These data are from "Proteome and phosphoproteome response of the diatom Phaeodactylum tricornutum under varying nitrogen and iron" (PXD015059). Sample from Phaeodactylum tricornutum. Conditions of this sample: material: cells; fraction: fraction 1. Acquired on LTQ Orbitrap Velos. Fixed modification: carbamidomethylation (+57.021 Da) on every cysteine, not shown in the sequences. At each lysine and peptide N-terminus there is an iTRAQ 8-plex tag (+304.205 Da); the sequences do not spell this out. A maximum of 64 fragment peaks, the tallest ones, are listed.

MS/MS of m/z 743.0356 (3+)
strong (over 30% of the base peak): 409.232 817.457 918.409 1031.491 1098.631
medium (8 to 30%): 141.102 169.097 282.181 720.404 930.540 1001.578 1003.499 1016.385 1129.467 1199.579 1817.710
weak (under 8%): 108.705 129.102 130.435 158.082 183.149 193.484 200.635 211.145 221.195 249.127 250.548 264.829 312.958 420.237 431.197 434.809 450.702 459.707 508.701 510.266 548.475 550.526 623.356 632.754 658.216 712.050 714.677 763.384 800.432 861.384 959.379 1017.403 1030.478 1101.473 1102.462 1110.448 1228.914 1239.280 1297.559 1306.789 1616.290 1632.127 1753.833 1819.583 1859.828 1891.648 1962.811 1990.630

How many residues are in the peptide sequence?
17 residues long.

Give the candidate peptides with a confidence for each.
DQS(ph)EDGLPALPPLFTSR, probability 99%

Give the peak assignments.
internal PA-28 = 141.102, internal PA = 169.097, internal LP-28 = 183.149, internal LP = 211.145, internal FT = 249.127, internal LPA = 282.181, y7^2 = 409.232, b1 = 420.237, y4 = 510.266, y5 = 623.356, y6 = 720.404, y7-17 = 800.432, y7 = 817.457, b5-98 = 861.384, b6-98 = 918.409, y8 = 930.540, y9 = 1001.578, b6 = 1016.385, b6 M+1 = 1017.403, b7-98 = 1031.491, y10 = 1098.631, a7 = 1101.473, a7 M+1 = 1102.462, b7 = 1129.467, b9-98 = 1199.579, b9 = 1297.559

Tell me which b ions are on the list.
b1, b6, b7 and b9.

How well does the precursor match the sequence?
Computed m/z 743.0365, giving -1.2 ppm error.